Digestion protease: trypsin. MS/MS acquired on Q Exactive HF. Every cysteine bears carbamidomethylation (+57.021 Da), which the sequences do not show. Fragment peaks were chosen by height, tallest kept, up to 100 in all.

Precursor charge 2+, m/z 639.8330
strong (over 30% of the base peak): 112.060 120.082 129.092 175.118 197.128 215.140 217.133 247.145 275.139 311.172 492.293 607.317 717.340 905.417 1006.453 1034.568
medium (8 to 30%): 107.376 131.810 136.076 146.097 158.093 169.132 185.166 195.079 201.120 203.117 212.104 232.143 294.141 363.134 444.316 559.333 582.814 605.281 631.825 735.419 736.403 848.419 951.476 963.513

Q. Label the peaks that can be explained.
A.
175.118  y1
120.082  F immonium
311.172  b3
212.104  b2
951.476  y7-NH3
195.079  b2-NH3
158.093  y1-NH3
582.814  y9 2+
559.333  y4

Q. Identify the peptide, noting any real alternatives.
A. NPVFFDDLRR 98%
Probable co-eluting peptide: EIADLKDFVAR, 2+, precursor 638.85. Ions: y4 492.293, y5 607.317, y6 735.419, y9 1034.568